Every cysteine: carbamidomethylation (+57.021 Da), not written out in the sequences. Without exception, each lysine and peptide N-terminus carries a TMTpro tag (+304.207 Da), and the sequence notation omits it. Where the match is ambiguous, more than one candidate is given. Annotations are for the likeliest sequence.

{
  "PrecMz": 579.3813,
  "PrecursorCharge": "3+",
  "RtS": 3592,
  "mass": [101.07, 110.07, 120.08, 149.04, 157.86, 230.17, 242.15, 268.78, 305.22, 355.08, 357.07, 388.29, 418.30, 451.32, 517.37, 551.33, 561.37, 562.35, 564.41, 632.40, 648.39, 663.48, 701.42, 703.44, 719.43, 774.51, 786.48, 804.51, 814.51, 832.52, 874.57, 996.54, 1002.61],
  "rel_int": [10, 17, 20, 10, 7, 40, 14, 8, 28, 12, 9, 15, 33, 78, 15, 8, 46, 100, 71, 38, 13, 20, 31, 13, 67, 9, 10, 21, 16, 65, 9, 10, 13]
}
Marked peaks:
m/z 451.32: y1 +K
m/z 564.41: y2 +L
m/z 663.48: y3 +V
m/z 418.30: b1 +L
m/z 517.37: b2 +V
m/z 632.40: b3 +D
m/z 719.43: b4 +S
m/z 832.52: b5 +L
m/z 774.51: y4-NH3
m/z 701.42: b4-H2O
m/z 814.51: b5-H2O
m/z 242.15: LQ internal
m/z 101.07: imm Q
m/z 305.22: intact tag
Sequence: LVDSLLQVLK
Est. probability: 99%
Molecular formula: C68[13C]14H144N14[15N]4O21; Error: +6.7 ppm; Bonds covered: 8 of 9; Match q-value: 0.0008; Measured neutral mass: 1735.122 Da

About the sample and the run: Species of origin: Mus musculus. The sample: material: medial prefrontal cortex. Cleavage enzyme: trypsin. Recorded on Orbitrap Fusion Lumos.